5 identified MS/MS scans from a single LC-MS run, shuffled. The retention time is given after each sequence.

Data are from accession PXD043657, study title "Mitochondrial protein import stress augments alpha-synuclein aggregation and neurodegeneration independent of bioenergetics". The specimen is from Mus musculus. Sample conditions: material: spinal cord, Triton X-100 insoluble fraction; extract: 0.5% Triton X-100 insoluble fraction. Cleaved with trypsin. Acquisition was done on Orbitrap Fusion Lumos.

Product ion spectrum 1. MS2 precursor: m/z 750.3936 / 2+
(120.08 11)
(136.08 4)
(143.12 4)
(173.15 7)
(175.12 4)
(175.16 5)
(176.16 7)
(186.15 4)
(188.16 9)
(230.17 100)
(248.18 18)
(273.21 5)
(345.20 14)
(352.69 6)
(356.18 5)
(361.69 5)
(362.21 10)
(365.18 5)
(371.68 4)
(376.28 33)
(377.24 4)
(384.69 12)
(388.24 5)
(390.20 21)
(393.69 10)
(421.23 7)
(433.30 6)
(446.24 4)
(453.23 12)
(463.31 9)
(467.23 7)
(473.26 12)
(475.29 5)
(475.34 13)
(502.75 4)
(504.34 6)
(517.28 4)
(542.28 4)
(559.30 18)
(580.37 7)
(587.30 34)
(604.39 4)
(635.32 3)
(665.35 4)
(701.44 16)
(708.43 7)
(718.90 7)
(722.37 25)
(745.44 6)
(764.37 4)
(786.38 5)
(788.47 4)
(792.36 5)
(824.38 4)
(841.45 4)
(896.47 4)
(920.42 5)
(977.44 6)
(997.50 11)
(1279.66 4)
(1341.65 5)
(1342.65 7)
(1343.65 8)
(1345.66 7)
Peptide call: [+229.1629]-C[+57.0215]IC[+57.0215]EQGFK[+229.1629] (confidence 0.99)
Peak assignments:
(120.08 11) [Imm-F]
(136.08 4) [?]
(143.12 4) [?]
(173.15 7) [?]
(175.12 4) [?]
(175.16 5) [?]
(176.16 7) [?]
(186.15 4) [?]
(188.16 9) [?]
(230.17 100) [tag ion]
(248.18 18) [?]
(273.21 5) [?]
(345.20 14) [?]
(352.69 6) [?]
(356.18 5) [?]
(361.69 5) [?]
(362.21 10) [a1]
(365.18 5) [?]
(371.68 4) [?]
(376.28 33) [y1]
(377.24 4) [?]
(384.69 12) [?]
(388.24 5) [?]
(390.20 21) [b1]
(393.69 10) [?]
(421.23 7) [?]
(433.30 6) [?]
(446.24 4) [?]
(453.23 12) [?]
(463.31 9) [?]
(467.23 7) [?]
(473.26 12) [?]
(475.29 5) [a2]
(475.34 13) [?]
(502.75 4) [?]
(504.34 6) [?]
(517.28 4) [?]
(542.28 4) [?]
(559.30 18) [?]
(580.37 7) [y3]
(587.30 34) [?]
(604.39 4) [?]
(635.32 3) [a3]
(665.35 4) [?]
(701.44 16) [?]
(708.43 7) [y4]
(718.90 7) [?]
(722.37 25) [?]
(745.44 6) [?]
(764.37 4) [a4]
(786.38 5) [?]
(788.47 4) [?]
(792.36 5) [b4]
(824.38 4) [?]
(841.45 4) [?]
(896.47 4) [?]
(920.42 5) [b5]
(977.44 6) [b6]
(997.50 11) [y6]
(1279.66 4) [?]
(1341.65 5) [?]
(1342.65 7) [?]
(1343.65 8) [?]
(1345.66 7) [?]
Recorded at 73.3 min

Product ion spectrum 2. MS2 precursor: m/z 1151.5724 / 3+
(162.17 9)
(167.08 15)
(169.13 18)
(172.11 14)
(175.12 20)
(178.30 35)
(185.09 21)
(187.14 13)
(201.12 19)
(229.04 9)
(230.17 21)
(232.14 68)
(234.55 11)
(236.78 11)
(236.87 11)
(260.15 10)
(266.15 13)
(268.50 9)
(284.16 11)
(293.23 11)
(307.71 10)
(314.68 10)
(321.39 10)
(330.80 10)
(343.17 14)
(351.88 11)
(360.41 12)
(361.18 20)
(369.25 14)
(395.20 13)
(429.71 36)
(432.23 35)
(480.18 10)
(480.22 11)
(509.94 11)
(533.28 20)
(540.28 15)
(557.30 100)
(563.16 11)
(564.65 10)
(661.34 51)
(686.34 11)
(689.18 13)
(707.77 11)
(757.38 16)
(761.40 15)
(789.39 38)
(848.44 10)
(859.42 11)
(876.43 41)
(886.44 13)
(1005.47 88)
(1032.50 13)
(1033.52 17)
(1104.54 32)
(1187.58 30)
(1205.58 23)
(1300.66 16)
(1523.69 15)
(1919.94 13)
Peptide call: [+229.1629]-SDTQQSEVTLSEPSVLSSTSQFQAEPVEGR (confidence 0.99)
Peak assignments:
(162.17 9) [?]
(167.08 15) [PS-H2O internal]
(169.13 18) [?]
(172.11 14) [?]
(175.12 20) [y1]
(178.30 35) [?]
(185.09 21) [PS internal]
(187.14 13) [?]
(201.12 19) [VT internal]
(229.04 9) [?]
(230.17 21) [tag ion]
(232.14 68) [y2]
(234.55 11) [?]
(236.78 11) [?]
(236.87 11) [?]
(260.15 10) [?]
(266.15 13) [PSV-H2O internal]
(268.50 9) [?]
(284.16 11) [PSV internal]
(293.23 11) [?]
(307.71 10) [?]
(314.68 10) [?]
(321.39 10) [?]
(330.80 10) [?]
(343.17 14) [y3-H2O]
(351.88 11) [?]
(360.41 12) [?]
(361.18 20) [y3]
(369.25 14) [?]
(395.20 13) [?]
(429.71 36) [?]
(432.23 35) [b2]
(480.18 10) [?]
(480.22 11) [?]
(509.94 11) [?]
(533.28 20) [b3]
(540.28 15) [y5-NH3]
(557.30 100) [y5]
(563.16 11) [?]
(564.65 10) [?]
(661.34 51) [b4]
(686.34 11) [y6]
(689.18 13) [?]
(707.77 11) [?]
(757.38 16) [y7]
(761.40 15) [a5]
(789.39 38) [b5]
(848.44 10) [a6]
(859.42 11) [y16-NH3^2+]
(876.43 41) [b6]
(886.44 13) [?]
(1005.47 88) [b7]
(1032.50 13) [y9]
(1033.52 17) [?]
(1104.54 32) [b8]
(1187.58 30) [b9-H2O]
(1205.58 23) [b9]
(1300.66 16) [b10-H2O]
(1523.69 15) [?]
(1919.94 13) [?]
Recorded at 96.6 min

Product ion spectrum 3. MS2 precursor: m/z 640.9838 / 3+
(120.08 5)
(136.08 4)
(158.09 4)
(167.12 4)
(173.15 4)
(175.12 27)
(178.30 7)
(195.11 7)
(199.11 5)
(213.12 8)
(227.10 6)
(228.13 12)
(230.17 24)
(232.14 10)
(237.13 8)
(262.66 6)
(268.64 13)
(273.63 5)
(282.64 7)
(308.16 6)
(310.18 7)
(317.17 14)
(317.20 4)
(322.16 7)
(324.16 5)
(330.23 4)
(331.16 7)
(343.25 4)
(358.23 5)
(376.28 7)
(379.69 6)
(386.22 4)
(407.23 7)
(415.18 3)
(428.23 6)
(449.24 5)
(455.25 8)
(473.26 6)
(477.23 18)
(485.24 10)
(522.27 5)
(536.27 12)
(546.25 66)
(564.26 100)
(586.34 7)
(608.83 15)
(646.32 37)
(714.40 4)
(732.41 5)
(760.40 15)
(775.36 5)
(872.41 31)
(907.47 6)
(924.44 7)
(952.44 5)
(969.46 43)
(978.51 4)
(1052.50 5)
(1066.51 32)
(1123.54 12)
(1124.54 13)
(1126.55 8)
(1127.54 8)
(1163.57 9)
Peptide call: [+229.1629]-SC[+57.0215]SPPPPPPEPTSEGR (confidence 0.99)
Peak assignments:
(120.08 5) [?]
(136.08 4) [?]
(158.09 4) [y1-NH3]
(167.12 4) [PP-CO internal]
(173.15 4) [?]
(175.12 27) [y1]
(178.30 7) [?]
(195.11 7) [PP internal]
(199.11 5) [PT internal]
(213.12 8) [?]
(227.10 6) [PE internal]
(228.13 12) [?]
(230.17 24) [tag ion]
(232.14 10) [y2]
(237.13 8) [?]
(262.66 6) [?]
(268.64 13) [?]
(273.63 5) [?]
(282.64 7) [?]
(308.16 6) [?]
(310.18 7) [?]
(317.17 14) [?]
(317.20 4) [b1]
(322.16 7) [?]
(324.16 5) [PPE internal]
(330.23 4) [?]
(331.16 7) [?]
(343.25 4) [?]
(358.23 5) [?]
(376.28 7) [?]
(379.69 6) [?]
(386.22 4) [?]
(407.23 7) [?]
(415.18 3) [EPTS internal]
(428.23 6) [?]
(449.24 5) [a2]
(455.25 8) [?]
(473.26 6) [?]
(477.23 18) [b2]
(485.24 10) [y9^2+]
(522.27 5) [?]
(536.27 12) [a3]
(546.25 66) [b3-H2O]
(564.26 100) [b3]
(586.34 7) [?]
(608.83 15) [?]
(646.32 37) [y6]
(714.40 4) [?]
(732.41 5) [?]
(760.40 15) [?]
(775.36 5) [y7]
(872.41 31) [y8]
(907.47 6) [?]
(924.44 7) [?]
(952.44 5) [y9-NH3]
(969.46 43) [y9]
(978.51 4) [?]
(1052.50 5) [?]
(1066.51 32) [y10]
(1123.54 12) [?]
(1124.54 13) [?]
(1126.55 8) [?]
(1127.54 8) [?]
(1163.57 9) [y11]
Recorded at 51.8 min

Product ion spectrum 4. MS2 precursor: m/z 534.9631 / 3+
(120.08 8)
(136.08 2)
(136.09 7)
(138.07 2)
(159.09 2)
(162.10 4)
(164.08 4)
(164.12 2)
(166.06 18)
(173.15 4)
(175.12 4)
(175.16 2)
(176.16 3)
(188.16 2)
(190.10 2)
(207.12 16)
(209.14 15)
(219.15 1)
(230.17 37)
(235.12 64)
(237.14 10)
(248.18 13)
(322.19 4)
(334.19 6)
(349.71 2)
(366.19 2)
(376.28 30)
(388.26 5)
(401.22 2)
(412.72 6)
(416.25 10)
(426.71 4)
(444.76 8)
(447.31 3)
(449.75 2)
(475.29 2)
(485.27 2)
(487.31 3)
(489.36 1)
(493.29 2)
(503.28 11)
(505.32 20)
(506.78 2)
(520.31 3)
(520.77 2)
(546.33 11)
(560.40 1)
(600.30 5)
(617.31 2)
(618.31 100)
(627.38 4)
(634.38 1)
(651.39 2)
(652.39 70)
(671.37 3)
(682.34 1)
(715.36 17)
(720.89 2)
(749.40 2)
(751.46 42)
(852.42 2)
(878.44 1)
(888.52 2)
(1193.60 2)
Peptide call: [+229.1629]-WSDPHVFEK[+229.1629] (confidence 0.99)
Peak assignments:
(120.08 8) [Imm-F]
(136.08 2) [?]
(136.09 7) [?]
(138.07 2) [?]
(159.09 2) [Imm-W]
(162.10 4) [?]
(164.08 4) [?]
(164.12 2) [?]
(166.06 18) [?]
(173.15 4) [?]
(175.12 4) [?]
(175.16 2) [?]
(176.16 3) [?]
(188.16 2) [?]
(190.10 2) [?]
(207.12 16) [PH-CO internal]
(209.14 15) [HV-CO internal]
(219.15 1) [?]
(230.17 37) [tag ion]
(235.12 64) [PH internal]
(237.14 10) [HV internal]
(248.18 13) [?]
(322.19 4) [?]
(334.19 6) [PHV internal]
(349.71 2) [?]
(366.19 2) [?]
(376.28 30) [y1]
(388.26 5) [a1]
(401.22 2) [?]
(412.72 6) [?]
(416.25 10) [b1]
(426.71 4) [b5^2+]
(444.76 8) [y5^2+]
(447.31 3) [?]
(449.75 2) [?]
(475.29 2) [a2]
(485.27 2) [b2-H2O]
(487.31 3) [y2-H2O]
(489.36 1) [?]
(493.29 2) [y6^2+]
(503.28 11) [b2]
(505.32 20) [y2]
(506.78 2) [?]
(520.31 3) [?]
(520.77 2) [?]
(546.33 11) [?]
(560.40 1) [?]
(600.30 5) [b3-H2O]
(617.31 2) [?]
(618.31 100) [b3]
(627.38 4) [?]
(634.38 1) [y3-H2O]
(651.39 2) [?]
(652.39 70) [y3]
(671.37 3) [?]
(682.34 1) [?]
(715.36 17) [b4]
(720.89 2) [?]
(749.40 2) [?]
(751.46 42) [y4]
(852.42 2) [b5]
(878.44 1) [?]
(888.52 2) [y5]
(1193.60 2) [?]
Recorded at 85.9 min

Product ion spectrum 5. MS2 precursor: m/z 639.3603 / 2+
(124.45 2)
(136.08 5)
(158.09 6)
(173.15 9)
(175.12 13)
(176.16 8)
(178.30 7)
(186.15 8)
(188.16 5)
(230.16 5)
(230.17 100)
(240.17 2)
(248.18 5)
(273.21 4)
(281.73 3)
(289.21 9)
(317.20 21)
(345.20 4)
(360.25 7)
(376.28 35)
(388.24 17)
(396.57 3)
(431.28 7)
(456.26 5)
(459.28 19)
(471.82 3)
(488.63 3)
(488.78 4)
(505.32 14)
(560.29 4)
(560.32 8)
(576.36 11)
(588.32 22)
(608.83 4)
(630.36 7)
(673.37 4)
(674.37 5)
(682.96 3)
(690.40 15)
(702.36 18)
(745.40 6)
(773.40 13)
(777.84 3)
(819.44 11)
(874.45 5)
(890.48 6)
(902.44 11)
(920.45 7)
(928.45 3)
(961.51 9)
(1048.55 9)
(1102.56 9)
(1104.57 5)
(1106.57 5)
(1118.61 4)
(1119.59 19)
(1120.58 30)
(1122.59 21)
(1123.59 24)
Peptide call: [+229.1629]-SAAENAEK[+229.1629] (confidence 0.99)
Peak assignments:
(124.45 2) [?]
(136.08 5) [?]
(158.09 6) [?]
(173.15 9) [?]
(175.12 13) [?]
(176.16 8) [?]
(178.30 7) [?]
(186.15 8) [?]
(188.16 5) [?]
(230.16 5) [?]
(230.17 100) [tag ion]
(240.17 2) [?]
(248.18 5) [?]
(273.21 4) [?]
(281.73 3) [?]
(289.21 9) [a1]
(317.20 21) [b1]
(345.20 4) [?]
(360.25 7) [a2]
(376.28 35) [y1]
(388.24 17) [b2]
(396.57 3) [?]
(431.28 7) [a3]
(456.26 5) [?]
(459.28 19) [b3]
(471.82 3) [?]
(488.63 3) [?]
(488.78 4) [?]
(505.32 14) [y2]
(560.29 4) [?]
(560.32 8) [a4]
(576.36 11) [y3]
(588.32 22) [b4]
(608.83 4) [?]
(630.36 7) [precursor-H2O^2+]
(673.37 4) [y4-NH3]
(674.37 5) [a5]
(682.96 3) [?]
(690.40 15) [y4]
(702.36 18) [b5]
(745.40 6) [a6]
(773.40 13) [b6]
(777.84 3) [?]
(819.44 11) [y5]
(874.45 5) [a7]
(890.48 6) [y6]
(902.44 11) [b7]
(920.45 7) [?]
(928.45 3) [?]
(961.51 9) [y7]
(1048.55 9) [?]
(1102.56 9) [?]
(1104.57 5) [?]
(1106.57 5) [?]
(1118.61 4) [?]
(1119.59 19) [?]
(1120.58 30) [?]
(1122.59 21) [?]
(1123.59 24) [?]
Recorded at 25.3 min